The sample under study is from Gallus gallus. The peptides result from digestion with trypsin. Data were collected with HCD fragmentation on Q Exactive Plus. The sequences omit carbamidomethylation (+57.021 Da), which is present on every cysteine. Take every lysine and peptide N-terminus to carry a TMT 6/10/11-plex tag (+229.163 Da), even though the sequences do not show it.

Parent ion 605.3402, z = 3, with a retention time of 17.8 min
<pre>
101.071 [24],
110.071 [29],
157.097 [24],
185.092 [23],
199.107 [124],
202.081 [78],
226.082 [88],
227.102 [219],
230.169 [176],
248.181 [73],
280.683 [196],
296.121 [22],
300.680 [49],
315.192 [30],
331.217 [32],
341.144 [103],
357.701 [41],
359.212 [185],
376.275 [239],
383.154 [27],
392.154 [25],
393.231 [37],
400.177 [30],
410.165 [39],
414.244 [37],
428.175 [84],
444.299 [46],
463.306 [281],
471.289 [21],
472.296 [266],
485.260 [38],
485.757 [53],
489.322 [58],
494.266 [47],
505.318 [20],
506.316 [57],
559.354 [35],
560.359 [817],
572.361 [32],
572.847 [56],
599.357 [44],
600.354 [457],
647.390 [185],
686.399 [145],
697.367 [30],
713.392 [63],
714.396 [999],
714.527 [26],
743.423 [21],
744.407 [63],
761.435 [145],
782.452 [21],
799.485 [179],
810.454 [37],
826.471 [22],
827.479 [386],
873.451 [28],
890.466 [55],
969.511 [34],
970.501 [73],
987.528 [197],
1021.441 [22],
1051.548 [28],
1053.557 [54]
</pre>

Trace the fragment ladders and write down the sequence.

The precursor m/z of 605.3402 at charge 3+ translates to a neutral mass of 1812.999 Da.

y series, read from the C-terminus, starting from water plus a proton (19.018):
y1 376.275: +357.257 = K(+229.16)
y2 463.306: +87.031 = S
y3 560.359: +97.053 = P
y4 647.390: +87.031 = S
y5 761.435: +114.045 = N
y7 987.528: +226.093 = a gap that may be E + P (this step gives no order)
Gap from the last y ion to MH+: 826.48 = an unread stretch

Start at 1.007 (a proton) and follow the b series from the N-terminus:
b1 359.212: +358.205 = E with the terminal +229.16
b2 472.296: +113.084 = L/I
b3 600.354: +128.058 = Q
b4 714.396: +114.042 = N
b5 827.479: +113.083 = L/I

The steps fix ELQNL<226.093>NSPSK, where a mass stands for residues that they leave open. Each L may be isoleucine.

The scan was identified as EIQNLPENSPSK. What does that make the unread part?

PE accounts for the 226.093 gap (calc. 226.095).
Calculated mass 1812.999 Da; observed 1812.999 Da.

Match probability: 0.99
Peak labels: y1 = 376.28 | y2 = 463.31 | y3 = 560.36 | y3^2+ = 280.68 | y4 = 647.39 | y5 = 761.44 | y7 = 987.53 | y7^2+ = 494.27 | b1 = 359.21 | b2 = 472.30 | b3 = 600.35 | b4 = 714.40 | b5 = 827.48 | y4-H2O^2+ = 315.19 | y5-H2O = 743.42 | y5-NH3 = 744.41 | y6-NH3 = 873.45 | y7-H2O = 969.51 | y7-NH3 = 970.50 | y7-H2O^2+ = 485.26 | y7-NH3^2+ = 485.76 | b4-NH3 = 697.37 | b5-NH3 = 810.45 | a1 = 331.22 | a2 = 444.30 | a3 = 572.36 | a4 = 686.40 | a5 = 799.49 | internal SP-CO = 157.10 | internal SP = 185.09 | internal PE-CO = 199.11 | internal NS = 202.08 | internal PE = 227.10 | internal PEN = 341.14 | internal PENS = 428.18 | imm(Q) = 101.07 | intact tag = 230.17